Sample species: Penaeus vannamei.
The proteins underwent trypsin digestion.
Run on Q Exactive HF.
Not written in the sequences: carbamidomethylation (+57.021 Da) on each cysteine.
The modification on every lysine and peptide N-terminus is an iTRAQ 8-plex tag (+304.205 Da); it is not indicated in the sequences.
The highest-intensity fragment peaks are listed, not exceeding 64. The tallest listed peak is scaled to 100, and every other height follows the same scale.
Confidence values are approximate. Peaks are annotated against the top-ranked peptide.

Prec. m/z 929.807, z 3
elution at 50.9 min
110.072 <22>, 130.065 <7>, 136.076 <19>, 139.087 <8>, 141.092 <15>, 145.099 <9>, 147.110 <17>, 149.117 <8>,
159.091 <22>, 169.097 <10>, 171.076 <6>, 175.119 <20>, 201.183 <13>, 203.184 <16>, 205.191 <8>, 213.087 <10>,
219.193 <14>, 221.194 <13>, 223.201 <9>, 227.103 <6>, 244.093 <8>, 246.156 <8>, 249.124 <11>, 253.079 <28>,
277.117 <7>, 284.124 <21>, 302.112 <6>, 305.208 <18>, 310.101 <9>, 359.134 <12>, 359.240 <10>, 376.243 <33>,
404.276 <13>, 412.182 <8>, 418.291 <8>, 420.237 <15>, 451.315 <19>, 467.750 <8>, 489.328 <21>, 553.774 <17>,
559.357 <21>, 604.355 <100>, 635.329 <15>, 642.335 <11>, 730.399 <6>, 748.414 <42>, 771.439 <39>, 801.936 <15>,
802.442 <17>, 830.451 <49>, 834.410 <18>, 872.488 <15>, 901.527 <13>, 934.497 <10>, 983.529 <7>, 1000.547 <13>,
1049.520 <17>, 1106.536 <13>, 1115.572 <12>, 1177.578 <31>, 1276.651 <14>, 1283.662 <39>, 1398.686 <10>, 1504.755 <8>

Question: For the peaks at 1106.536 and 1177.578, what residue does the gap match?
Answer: It works out to 71.042, which fits alanine (A) (residue mass 71.037).

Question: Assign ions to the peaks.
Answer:
imm(W) 159.091
y1 175.119
internal DGA 244.093
internal DPA 284.124
internal WDG 359.134
y3 359.240
internal PADQ 412.182
b1 420.237
y5 559.357
b3 635.329
y12²⁺ 642.335
b4-H2O 730.399
b4 748.414
y7 771.439
y8 872.488
b5 934.497
y9-NH3 983.529
y9 1000.547
b6 1049.520
b7 1106.536
y10 1115.572
b8 1177.578
b9 1276.651
y12 1283.662
y13 1398.686
b11 1504.755

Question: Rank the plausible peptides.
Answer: DNTLWDGAVIDPADQTPDTVALR
Certainty: high, 99%

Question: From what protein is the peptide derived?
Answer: O-methyltransferase (C7M84_012005, A0A423T048), residues 224 to 246; it is shared, with other genes numbering 1.

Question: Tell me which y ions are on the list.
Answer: y1, y3, y5, y7, y8, y9, y10, y12 and y13.

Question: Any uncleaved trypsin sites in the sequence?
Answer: Missed sites: 0.

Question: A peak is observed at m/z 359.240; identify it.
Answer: m/z 359.240 represents y3, namely the last 3 residues (ALR), charge 1+.